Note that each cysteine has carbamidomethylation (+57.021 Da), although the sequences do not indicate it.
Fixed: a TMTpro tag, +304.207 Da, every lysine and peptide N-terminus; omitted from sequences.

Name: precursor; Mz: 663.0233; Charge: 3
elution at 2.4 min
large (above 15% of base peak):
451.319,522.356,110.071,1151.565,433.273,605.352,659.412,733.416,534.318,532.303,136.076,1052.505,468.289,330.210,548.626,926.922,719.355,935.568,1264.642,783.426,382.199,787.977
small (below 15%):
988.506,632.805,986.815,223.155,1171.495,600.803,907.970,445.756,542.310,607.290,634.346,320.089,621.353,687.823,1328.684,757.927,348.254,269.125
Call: QTAQGM(ox)DYLHAK (0.99)
Mods: oxidation on M6
Explained intensity: 66%
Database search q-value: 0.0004
Precursor neutral mass: 1986.048 Da
Residues whose order the peaks leave open: G5-D7, Y8-L9
Assigned peaks: y1 at 451.319, y2 at 522.356, imm. H at 110.071, b8-CH4SO at 1151.565, b1 at 433.273, b3 at 605.352, y3 at 659.412, b4 at 733.416, b2 at 534.318, imm. Y at 136.076, b7 at 1052.505, y5(2+) at 468.289, y3(2+) at 330.210, y5 at 935.568, b9-CH4SO at 1264.642, b7-CH4SO at 988.506, int(GM(ox)D) at 320.089

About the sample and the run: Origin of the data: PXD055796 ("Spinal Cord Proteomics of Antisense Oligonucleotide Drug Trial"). The specimen is from Homo sapiens. Experimental condition: run type: fraction series; material: spinal cord tissue; extract: high-pH reversed-phase peptide fraction; fraction: 86. Digestion was done with trypsin. Fragmentation: HCD; instrument: Orbitrap Astral.